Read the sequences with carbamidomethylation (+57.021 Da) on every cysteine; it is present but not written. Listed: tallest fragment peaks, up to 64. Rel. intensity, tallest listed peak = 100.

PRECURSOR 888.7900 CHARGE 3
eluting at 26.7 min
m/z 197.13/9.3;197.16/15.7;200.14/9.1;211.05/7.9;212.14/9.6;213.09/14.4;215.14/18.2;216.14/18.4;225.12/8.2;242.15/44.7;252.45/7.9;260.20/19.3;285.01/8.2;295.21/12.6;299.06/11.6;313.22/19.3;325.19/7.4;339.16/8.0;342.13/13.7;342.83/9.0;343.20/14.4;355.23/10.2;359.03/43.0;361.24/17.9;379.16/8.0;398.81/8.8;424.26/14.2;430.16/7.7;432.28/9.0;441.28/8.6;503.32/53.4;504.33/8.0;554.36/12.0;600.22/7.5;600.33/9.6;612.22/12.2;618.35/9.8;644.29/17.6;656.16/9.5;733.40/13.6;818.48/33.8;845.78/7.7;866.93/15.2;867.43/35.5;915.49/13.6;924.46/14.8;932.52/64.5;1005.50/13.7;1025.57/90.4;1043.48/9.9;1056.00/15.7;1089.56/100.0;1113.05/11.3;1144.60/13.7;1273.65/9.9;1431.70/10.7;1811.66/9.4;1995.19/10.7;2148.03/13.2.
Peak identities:
260.20	y2
361.24	y3
432.28	y4
503.32	y5
618.35	y6
1089.56	y10
866.93	y16 2+
1056.00	y19 2+
200.14	b2
313.22	b3
441.28	b4
554.36	b5
818.48	b7
932.52	b8
1144.60	b10
1273.65	b11
600.33	y6-H2O
1025.57	y10-CH4SO
295.21	b3-H2O
424.26	b4-NH3
212.14	b4-H2O 2+
915.49	b8-NH3
197.13	int LT-H2O
213.09	int PD
215.14	int LT
216.14	int SK
242.15	int IQ
325.19	int QLT-H2O
342.13	int PDE
343.20	int QLT
355.23	int IQL
379.16	int TYN
644.29	int PDESSK
Peptide: KAIQLTYNPDESSKPNM[+15.9949]IDAATLK, 99%
Mods: oxidation on M17; Formula: C115H190N30O40S; Calculated monoisotopic mass: 2663.3476 Da; Intensity explained: 69%; Backbone bonds with an ion: 14 of 23; Protein's organism: Homo sapiens; Order not fixed by the main ion series: K1-A2, T6-Y7, P9-D10, S12-K14, P15-I18, L23-K24

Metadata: The sample is from Homo sapiens. The sample: material: lung tissue; clinical group: adjacent non-tumor lung; method: label-free LC-MS/MS, Q Exactive, basic reversed-phase fractionation; fraction: bRPLC fraction 10. For these spectra the fragmentation method was HCD.